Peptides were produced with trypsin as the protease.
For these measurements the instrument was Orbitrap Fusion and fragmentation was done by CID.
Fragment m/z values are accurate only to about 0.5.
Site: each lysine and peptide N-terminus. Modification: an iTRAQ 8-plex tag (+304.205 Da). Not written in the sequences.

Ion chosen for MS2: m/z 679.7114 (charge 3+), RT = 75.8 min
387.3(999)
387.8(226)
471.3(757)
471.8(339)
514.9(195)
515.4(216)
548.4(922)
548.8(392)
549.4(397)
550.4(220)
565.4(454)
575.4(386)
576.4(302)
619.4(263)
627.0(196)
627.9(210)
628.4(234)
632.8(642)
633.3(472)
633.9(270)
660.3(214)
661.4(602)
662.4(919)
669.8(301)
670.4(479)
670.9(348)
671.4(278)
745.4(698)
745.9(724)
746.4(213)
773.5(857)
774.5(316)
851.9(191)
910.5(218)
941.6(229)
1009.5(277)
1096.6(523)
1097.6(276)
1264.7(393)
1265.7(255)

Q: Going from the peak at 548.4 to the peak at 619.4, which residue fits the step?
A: Gap of 71.0 observed, consistent with residue mass 71.0 for alanine (A).

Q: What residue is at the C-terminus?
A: K = lysine.

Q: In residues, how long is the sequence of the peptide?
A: Residues: 14.

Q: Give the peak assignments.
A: y5++ 387.3, y7++ 471.3, y8++ 514.9, y2 548.4, b7++ 548.8, y3 619.4, y10++ 628.4, b9++ 632.8, b12++ 745.4, y5 773.5, y5 isotope 774.5, b5 910.5, y7 941.6, b6 1009.5, b7 1096.6, b7 isotope 1097.6, b9 1264.7, b9 isotope 1265.7

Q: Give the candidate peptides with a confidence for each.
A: AYQDQVSPAPGAPK (prob. 99%)

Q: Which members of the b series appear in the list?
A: b5, b6, b7, b9 and b12.

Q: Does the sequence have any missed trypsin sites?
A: Count: 0.

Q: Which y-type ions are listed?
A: y2, y3, y5, y7, y8 and y10.

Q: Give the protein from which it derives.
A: Myocardin-related transcription factor A (Mrtfa, Q8K4J6), residues 417 to 430.